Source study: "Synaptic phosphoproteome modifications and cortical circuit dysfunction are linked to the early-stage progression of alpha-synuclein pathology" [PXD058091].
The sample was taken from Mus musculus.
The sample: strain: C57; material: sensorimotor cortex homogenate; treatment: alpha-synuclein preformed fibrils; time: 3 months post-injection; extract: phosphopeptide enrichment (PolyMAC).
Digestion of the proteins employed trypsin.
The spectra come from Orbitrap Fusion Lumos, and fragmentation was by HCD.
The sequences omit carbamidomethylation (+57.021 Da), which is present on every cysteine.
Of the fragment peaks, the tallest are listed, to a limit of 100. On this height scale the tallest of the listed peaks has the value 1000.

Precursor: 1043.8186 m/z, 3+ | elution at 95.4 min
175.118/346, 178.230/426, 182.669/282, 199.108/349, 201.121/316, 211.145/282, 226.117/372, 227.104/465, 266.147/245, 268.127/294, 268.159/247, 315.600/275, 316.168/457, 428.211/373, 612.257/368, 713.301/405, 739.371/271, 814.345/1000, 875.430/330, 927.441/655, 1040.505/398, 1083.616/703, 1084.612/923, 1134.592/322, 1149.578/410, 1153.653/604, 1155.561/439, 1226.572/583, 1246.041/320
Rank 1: LFCSGTVSSATFLESCGVADLITTCYGGR (90%)
PTMs: only the fixed ones | Calculated monoisotopic mass: 3128.4253 Da | Error: +2.8 ppm | Species: Mus musculus | Neutral mass: 3128.434 Da
Fragment assignments: 175.118 is y1, 612.257 is y5, 713.301 is y6, 814.345 is y7, 927.441 is y8, 1040.505 is y9, 1155.561 is y10, 1226.572 is y11